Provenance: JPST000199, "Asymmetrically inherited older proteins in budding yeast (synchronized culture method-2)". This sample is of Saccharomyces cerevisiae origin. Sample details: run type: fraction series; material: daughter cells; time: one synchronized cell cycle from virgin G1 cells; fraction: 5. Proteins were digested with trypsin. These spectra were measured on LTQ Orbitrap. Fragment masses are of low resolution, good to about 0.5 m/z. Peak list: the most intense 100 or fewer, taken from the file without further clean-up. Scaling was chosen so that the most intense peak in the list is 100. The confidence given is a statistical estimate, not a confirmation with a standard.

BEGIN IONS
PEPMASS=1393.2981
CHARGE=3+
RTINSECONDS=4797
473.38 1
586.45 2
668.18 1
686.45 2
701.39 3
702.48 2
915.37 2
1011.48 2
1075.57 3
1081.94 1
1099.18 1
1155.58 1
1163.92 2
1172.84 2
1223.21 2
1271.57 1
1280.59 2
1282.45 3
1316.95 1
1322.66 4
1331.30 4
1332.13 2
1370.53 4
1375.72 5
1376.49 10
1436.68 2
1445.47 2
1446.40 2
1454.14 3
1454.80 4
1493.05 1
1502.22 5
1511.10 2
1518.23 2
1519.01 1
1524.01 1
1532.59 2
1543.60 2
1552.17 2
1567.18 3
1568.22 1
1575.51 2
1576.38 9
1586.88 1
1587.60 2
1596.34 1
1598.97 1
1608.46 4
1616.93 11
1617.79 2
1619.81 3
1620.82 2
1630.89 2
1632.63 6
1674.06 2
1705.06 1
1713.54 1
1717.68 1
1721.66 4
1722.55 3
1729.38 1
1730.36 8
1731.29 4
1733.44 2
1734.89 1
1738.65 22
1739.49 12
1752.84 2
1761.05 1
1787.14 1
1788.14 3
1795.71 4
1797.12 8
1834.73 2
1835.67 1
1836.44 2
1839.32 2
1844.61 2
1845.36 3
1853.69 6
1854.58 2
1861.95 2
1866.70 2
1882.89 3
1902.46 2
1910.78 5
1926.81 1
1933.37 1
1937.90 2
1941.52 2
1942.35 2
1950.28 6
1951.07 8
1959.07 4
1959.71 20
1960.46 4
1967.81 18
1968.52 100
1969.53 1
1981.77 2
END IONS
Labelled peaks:
y32^2+: 1738.65
b37-NH3^2+: 1959.71
b37^2+: 1967.81
b34^2+: 1797.12
y10: 1075.57
y6: 701.39
y15: 1619.81
y17: 1834.73
b18: 1866.70
b9: 915.37
b29^2+: 1552.17
b22^2+: 1172.84
y18: 1981.77
y15 isotope: 1620.82
y6 isotope: 702.48
y17 isotope: 1835.67
Sequences that fit: {"VNNSSSNPDISTNSVVHNAMQFTNTNNNTSSTVDINDPK": "99%"}
Mods: none
Calculated monoisotopic mass: 4176.8890 Da
Precursor error: -4.0 ppm
Intensity explained: 22%
Backbone bonds with an ion: 10 of 38
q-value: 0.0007
Protein match: Styryl dye vacuolar localization protein 3 (SVL3, Q03088)
Position in protein: 728-766
Taxon: Saccharomyces cerevisiae
Precursor neutral mass: 4176.872 Da
Residues the ladder does not order: V1-N7, P8-D9, I10-N18, A19-Q21, T23-N24, T25-T29, S30-V33, I35-D37, P38-K39